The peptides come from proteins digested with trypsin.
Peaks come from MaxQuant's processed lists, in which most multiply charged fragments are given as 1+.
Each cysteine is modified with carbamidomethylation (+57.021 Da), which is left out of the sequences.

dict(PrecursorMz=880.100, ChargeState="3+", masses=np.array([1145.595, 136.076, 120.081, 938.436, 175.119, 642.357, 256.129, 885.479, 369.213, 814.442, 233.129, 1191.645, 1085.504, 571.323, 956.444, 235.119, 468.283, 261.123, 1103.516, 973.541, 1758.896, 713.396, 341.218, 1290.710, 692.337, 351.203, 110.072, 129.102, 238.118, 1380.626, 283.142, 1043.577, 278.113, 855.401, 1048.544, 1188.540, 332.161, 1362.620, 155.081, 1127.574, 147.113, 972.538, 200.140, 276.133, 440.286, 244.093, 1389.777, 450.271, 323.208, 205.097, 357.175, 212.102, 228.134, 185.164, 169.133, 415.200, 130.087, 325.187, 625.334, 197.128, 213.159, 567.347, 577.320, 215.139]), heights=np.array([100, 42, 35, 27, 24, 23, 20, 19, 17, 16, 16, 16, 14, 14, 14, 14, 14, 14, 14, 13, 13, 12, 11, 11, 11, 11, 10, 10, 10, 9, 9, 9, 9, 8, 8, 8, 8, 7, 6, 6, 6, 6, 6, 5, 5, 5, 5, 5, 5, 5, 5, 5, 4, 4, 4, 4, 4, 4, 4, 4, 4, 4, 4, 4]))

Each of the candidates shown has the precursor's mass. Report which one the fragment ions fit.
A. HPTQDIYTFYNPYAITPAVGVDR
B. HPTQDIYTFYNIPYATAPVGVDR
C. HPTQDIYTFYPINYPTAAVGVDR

B, peptide HPTQDIYTFYNIPYATAPVGVDR.

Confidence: 99%
Annotation: Imm-H 110.072; Imm-F 120.081; Imm-Y 136.076; internal-PV-CO 169.133; y1 175.119; internal-PV 197.128; internal-NI-CO 200.140; internal-NI 228.134; internal-PY-CO 233.129; b2 235.119; internal-QD 244.093; internal-PY 261.123; internal-YN 278.113; internal-NIP 325.187; internal-PYA 332.161; internal-QDI 357.175; internal-TAPV 369.213; y6-NH3 625.334; y6 642.357; b6 692.337; y7 713.396; y8 814.442; b7 855.401; y9 885.479; b8-H2O 938.436; b8 956.444; y10 1048.544; b9-H2O 1085.504; b9 1103.516; y11 1145.595; b11-H2O 1362.620; b11 1380.626